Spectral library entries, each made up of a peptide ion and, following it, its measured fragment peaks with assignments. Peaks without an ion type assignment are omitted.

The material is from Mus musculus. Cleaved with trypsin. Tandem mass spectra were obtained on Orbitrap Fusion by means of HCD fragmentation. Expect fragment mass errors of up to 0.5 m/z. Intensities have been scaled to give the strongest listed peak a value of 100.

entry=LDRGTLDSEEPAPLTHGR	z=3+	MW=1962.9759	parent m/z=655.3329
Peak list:
(175.11 10) = y1
(232.21 6) = y2
(235.47 6) = y4^2
(272.22 11) = b5^2
(340.69 91) = y6^2
(369.23 10) = y3
(424.95 85) = y8^2
(470.29 20) = y4
(480.40 26) = y9-H2O^2
(485.32 16) = b9-H2O^2
(494.25 14) = b9^2
(558.91 29) = b10^2
(649.56 32) = precursor-H2O^3
(680.32 100) = y6
(681.34 34) = y6 iso1
(751.47 25) = y7
(752.43 14) = y7 iso1
(771.37 24) = b7
(772.33 14) = b7 iso1
(848.46 100) = y8
(849.43 46) = y8 iso1
(858.43 18) = b8
(859.44 9) = b8 iso1
(987.48 40) = b9
(988.44 22) = b9 iso1
(1098.46 4) = b10-H2O
(1116.48 79) = b10
(1117.45 47) = b10 iso1
(1266.59 2) = b12-H2O
(1284.55 17) = b12
(1285.58 13) = b12 iso1
(1494.81 1) = b14
END
Conf.: 99%